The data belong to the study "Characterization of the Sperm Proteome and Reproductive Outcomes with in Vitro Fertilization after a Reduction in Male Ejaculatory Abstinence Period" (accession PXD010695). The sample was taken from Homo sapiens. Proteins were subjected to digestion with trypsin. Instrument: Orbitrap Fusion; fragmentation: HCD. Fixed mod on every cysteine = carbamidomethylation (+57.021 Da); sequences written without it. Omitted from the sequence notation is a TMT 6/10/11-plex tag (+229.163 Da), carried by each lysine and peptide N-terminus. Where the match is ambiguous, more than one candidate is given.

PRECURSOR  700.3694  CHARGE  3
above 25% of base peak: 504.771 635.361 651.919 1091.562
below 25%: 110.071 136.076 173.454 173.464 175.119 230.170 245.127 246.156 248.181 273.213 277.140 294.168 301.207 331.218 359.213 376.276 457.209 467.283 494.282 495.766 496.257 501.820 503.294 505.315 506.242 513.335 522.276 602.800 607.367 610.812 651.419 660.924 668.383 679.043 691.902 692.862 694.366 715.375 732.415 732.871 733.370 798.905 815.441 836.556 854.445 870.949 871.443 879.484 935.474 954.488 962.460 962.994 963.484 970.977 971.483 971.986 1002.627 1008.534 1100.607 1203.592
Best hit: EYIPFPDHRPDQISR [0.99]
Formula: C92[13C]4H144N25[15N]O27; Calculated mass: 2098.0799 Da; Matched intensity: 64%; Bond coverage: 9 of 14; Source protein: Cilia- and flagella-associated protein 107 (CFAP107, Q8N1D5); Position in protein: 53-67; Organism: Homo sapiens; Order not shown by the fragments: P6-D7, H8-R9, P10-D11, Q12-S14
Identified fragments:
y1+ 175.119
y4+ 503.294
y6+ 715.375
y8+ 1008.534
y8++ 504.771
y10++ 610.812
y12++ 732.871
y14++ 870.949
b1+ 359.213
b2+ 522.276
b3+ 635.361
b4+ 732.415
b5+ 879.484
b7+ 1091.562
b9++ 692.862
b11++ 798.905
b14++ 962.994
y2-NH3+ 245.127
y7-NH3+ 854.445
y8-H2O++ 495.766
y8-NH3++ 496.257
y10-NH3+ 1203.592
b14-NH3++ 954.488
a1+ 331.218
a2+ 494.282
a3+ 607.367
prec-H2O+++ 694.366
internal-HR 294.168
internal-PFPD 457.209
Imm-H 110.071
Imm-Y 136.076
tag ion 230.170
y12++ isotope 733.370
y14++ isotope 871.443